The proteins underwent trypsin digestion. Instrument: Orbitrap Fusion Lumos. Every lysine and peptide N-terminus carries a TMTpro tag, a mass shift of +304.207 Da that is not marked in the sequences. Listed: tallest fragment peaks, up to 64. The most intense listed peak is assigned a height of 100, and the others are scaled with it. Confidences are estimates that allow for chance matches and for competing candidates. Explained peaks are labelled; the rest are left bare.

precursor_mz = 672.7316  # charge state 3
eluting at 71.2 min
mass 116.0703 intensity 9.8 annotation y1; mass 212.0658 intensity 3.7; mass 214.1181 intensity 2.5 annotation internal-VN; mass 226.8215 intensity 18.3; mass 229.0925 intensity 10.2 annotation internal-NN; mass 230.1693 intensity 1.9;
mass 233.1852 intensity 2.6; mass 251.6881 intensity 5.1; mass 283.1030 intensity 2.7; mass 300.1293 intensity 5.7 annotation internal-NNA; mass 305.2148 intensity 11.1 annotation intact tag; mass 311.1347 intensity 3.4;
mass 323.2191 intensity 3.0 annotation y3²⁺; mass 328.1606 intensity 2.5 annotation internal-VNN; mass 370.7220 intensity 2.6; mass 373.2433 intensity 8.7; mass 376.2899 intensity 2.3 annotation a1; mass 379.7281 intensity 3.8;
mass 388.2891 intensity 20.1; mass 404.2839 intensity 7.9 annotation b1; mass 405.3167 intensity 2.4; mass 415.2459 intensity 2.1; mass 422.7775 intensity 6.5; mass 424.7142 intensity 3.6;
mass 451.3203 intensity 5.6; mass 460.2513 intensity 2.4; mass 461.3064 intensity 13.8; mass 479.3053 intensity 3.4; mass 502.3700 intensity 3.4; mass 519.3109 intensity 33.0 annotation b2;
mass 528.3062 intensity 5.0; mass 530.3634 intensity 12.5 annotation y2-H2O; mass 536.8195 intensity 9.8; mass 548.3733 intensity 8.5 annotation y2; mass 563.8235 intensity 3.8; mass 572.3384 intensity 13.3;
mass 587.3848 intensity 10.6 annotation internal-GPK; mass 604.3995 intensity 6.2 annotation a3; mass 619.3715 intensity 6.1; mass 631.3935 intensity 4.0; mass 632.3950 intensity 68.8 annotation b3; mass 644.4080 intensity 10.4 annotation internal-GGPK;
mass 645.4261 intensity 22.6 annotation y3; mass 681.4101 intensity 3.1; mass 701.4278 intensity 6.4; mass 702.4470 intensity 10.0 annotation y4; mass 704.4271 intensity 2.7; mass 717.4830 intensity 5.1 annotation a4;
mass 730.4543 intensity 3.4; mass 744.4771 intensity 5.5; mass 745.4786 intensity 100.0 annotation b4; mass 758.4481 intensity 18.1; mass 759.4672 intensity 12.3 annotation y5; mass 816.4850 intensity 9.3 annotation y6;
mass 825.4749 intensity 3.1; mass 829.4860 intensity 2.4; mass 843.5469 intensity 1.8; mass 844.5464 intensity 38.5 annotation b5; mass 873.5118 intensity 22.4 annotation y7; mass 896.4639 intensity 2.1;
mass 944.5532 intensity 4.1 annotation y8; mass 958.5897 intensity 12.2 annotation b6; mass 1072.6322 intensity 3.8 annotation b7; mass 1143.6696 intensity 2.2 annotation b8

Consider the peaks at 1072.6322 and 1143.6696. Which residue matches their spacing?
Delta = 71.0374; match: alanine (A) (residue mass 71.0371).

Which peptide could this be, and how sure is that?
VDILVNNAGGGGPKP
Estimated probability: 0.99

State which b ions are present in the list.
b1, b2, b3, b4, b5, b6, b7 and b8.

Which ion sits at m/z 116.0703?
mz=116.0703; ion=y1; description=the last residue (P), charge 1+

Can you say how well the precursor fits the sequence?
The expected m/z is 672.7293, making the error +3.4 ppm.